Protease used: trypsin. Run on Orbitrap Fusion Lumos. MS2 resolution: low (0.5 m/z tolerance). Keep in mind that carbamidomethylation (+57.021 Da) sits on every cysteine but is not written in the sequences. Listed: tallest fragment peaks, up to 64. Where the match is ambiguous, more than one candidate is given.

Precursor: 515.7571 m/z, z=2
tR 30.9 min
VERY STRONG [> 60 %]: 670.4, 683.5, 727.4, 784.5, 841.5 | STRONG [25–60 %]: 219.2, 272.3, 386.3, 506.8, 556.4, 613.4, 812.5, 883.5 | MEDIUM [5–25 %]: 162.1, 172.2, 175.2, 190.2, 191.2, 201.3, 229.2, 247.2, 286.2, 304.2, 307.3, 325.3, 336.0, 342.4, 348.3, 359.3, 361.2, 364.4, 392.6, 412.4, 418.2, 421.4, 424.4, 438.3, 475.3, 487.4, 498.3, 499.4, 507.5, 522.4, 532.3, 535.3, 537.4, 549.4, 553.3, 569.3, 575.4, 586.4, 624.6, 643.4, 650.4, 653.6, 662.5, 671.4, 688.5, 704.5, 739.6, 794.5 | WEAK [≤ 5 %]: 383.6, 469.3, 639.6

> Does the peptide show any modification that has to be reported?
Yes, namely acetylation on the N-terminus.

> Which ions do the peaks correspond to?
a1+: 162.1
y1+: 175.2
b1+: 190.2
a2+: 219.2
b2-H2O+: 229.2
b2+: 247.2
y2+: 272.3
b3-H2O+: 286.2
b3+: 304.2
y6++: 307.3
b4+: 361.2
y8++: 364.4
y3+: 386.3
b5+: 418.2
y10++: 421.4
b6+: 475.3
y4+: 499.4
p-H2O++: 506.8
b7+: 532.3
y5+: 556.4
y6+: 613.4
y7+: 670.4
y7+ M+1: 671.4
y8+: 727.4
y9+: 784.5
y10+: 841.5

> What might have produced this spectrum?
(+42.01)-FGGGGGGLNPR
How sure: 99%

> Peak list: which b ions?
b1, b2, b3, b4, b5, b6 and b7.

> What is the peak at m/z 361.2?
The identity of the m/z 361.2 peak is b4+: the first 4 residues (FGGG), charge 1+.

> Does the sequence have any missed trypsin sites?
Count: 0.

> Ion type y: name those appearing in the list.
y1, y2, y3, y4, y5, y6, y7, y8, y9 and y10.